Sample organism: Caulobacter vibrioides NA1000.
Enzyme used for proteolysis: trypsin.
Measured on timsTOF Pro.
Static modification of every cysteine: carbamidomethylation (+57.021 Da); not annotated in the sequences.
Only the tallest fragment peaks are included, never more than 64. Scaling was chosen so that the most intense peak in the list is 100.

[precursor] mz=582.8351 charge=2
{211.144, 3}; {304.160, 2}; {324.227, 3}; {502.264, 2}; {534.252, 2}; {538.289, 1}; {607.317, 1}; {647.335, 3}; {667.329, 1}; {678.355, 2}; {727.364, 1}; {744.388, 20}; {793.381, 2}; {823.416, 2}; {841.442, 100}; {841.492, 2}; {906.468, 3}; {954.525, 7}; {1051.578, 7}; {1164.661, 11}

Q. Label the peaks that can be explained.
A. b2 at 211.144, y2 at 304.160, b3 at 324.227, y4 at 534.252, int PPLTE at 538.289, y5 at 647.335, int PPLTEE at 667.329, y6-17 at 727.364, y6 at 744.388, y7 at 841.442, y8 at 954.525, y9 at 1051.578, precursor at 1164.661

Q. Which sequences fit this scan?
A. {"IPIPPLTEER": "99%"}
Probable second peptide in the scan: YPLDAFGVER (2+, m/z 583.79): y5 at 607.317, y6 at 678.355, y7 at 793.381, y8 at 906.468